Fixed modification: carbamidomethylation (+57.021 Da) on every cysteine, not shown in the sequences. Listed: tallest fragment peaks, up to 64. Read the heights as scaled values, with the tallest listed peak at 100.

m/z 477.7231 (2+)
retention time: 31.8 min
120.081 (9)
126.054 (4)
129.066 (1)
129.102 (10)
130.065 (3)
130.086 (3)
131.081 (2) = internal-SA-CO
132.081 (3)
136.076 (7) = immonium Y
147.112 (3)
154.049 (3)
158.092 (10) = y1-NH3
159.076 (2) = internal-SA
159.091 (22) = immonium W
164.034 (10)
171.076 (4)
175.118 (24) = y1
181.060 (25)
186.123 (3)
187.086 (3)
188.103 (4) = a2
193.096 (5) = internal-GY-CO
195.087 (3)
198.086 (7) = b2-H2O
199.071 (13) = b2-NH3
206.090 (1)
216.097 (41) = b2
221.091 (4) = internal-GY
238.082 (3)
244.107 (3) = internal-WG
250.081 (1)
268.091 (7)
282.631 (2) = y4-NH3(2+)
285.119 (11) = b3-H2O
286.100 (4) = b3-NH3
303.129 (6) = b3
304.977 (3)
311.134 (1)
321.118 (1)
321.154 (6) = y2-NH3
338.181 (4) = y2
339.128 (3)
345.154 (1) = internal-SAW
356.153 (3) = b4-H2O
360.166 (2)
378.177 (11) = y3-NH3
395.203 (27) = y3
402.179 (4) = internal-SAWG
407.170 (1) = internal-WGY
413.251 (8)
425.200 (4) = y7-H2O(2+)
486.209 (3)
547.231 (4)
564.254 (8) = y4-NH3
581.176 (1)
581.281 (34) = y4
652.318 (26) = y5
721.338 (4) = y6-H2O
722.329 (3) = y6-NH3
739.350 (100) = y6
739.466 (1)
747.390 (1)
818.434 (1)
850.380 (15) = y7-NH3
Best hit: SQSAWGYR, probability 99%
Elemental formula: C42H59N13O13
Monoisotopic mass: 953.4355 Da
Precursor error: -4.1 ppm
Share of listed intensity explained: 77%
Residues whose order the peaks leave open: S1-Q2

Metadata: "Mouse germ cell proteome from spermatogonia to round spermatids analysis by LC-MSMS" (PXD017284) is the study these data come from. This sample is of Mus musculus origin. Lysis in urea/thiourea/SDS buffer, DTT reduction, IAM alkylation, trypsin digestion; high-pH reversed-phase fractionation into five fractions; Ultimate 3000 nanoLC with Q Exactive HF data-dependent MS/MS. Digest: trypsin. Mass spectrometer: Q Exactive HF. Fragmentation method: HCD.